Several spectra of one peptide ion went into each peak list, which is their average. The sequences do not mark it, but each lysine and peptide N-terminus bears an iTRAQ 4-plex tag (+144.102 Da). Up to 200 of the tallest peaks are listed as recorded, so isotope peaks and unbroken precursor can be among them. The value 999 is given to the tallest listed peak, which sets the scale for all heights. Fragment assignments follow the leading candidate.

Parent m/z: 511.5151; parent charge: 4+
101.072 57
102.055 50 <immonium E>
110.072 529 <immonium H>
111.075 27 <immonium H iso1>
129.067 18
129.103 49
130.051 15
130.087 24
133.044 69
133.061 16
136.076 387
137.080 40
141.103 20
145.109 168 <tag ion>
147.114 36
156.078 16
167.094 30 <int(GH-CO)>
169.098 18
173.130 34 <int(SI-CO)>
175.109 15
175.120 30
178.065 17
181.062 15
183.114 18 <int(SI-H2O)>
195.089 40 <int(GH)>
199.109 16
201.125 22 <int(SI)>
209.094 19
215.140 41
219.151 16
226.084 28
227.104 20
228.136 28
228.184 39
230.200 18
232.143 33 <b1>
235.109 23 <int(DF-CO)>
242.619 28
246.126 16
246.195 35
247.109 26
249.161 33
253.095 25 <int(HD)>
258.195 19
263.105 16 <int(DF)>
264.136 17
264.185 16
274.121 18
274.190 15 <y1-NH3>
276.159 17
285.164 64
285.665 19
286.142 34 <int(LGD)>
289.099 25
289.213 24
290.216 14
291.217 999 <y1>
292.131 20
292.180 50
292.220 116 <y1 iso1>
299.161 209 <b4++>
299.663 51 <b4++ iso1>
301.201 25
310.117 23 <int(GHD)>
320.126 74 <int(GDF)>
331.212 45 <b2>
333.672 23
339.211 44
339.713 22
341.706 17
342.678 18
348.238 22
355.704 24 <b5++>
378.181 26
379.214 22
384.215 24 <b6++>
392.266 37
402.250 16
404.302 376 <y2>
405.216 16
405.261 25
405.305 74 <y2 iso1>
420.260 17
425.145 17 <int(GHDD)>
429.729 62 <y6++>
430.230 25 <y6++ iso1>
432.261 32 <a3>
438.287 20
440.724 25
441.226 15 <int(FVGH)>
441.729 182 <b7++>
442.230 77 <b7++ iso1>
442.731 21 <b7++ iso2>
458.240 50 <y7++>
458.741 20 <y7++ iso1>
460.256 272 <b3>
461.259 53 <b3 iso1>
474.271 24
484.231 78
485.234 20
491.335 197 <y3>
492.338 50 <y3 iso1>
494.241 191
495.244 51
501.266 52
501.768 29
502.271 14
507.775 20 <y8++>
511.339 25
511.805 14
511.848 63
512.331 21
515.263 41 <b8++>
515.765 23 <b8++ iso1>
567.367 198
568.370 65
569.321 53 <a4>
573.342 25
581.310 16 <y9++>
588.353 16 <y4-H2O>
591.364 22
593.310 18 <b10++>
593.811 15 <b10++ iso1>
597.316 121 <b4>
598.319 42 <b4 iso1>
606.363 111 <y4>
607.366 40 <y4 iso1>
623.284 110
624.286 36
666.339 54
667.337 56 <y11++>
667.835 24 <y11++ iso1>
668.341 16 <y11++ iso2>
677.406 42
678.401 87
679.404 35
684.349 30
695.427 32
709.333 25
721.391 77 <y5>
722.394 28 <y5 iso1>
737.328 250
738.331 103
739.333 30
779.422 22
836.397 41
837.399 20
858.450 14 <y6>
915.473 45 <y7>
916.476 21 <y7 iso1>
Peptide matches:
#1 SVEHLGDFVGHDDSIK	firm
Calculated mass: 2042.0313 Da
Bonds covered: 15 of 15

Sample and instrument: The sample was sourced from Plasmodium falciparum. Fragmentation: HCD.